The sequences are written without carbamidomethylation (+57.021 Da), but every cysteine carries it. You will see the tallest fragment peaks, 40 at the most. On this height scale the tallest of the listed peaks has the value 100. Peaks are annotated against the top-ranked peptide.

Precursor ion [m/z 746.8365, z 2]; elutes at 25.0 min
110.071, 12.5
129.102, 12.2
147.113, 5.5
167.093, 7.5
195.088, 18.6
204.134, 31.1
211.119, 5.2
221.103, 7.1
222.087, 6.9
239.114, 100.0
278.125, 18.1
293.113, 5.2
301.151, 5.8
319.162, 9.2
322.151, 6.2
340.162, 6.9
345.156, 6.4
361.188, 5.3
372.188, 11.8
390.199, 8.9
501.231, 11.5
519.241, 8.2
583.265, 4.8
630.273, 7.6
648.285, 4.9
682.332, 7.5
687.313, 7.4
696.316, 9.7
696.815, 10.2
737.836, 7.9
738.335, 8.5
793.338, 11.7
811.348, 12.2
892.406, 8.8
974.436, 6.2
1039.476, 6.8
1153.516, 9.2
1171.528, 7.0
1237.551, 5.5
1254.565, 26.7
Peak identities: y1 = 147.113; y2 = 204.134; y3 = 319.162; y4 = 390.199; y5 = 519.241; y6 = 630.273; y7 = 793.338; y8 = 892.406; y9 = 1039.476; y10 = 1153.516; y11 = 1254.565; y12++ = 696.316; b2 = 239.114; b3 = 340.162; b8 = 974.436; y1-H2O = 129.102; y3-H2O = 301.151; y4-H2O = 372.188; y5-H2O = 501.231; y12-H2O++ = 687.313; b2-H2O = 221.103; b3-H2O = 322.151; b5-H2O = 583.265; b6-H2O = 682.332; a2 = 211.119; precursor-H2O++ = 737.836; internal NFV = 361.188; immonium H = 110.071; y12++ isotope = 696.815; precursor-H2O++ isotope = 738.335
Peptide: THTNFVYE[-18.0106]EADGK (25%); else THT[-18.0106]NFVYEEADGK (5%)
Measured neutral mass: 1491.658 Da

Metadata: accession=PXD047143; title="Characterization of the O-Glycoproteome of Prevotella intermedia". The material is from Prevotella intermedia ATCC 25611 = DSM 20706. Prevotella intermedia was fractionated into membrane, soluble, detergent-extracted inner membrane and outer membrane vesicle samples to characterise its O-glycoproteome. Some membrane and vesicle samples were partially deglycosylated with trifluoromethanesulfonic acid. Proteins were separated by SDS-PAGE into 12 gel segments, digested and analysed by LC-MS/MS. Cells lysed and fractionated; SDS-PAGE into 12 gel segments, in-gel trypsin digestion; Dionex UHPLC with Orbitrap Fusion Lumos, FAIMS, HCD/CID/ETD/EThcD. Experimental condition: strain: ATCC 25611. Cleavage enzyme: trypsin. Instrument: Orbitrap Fusion Lumos, HCD.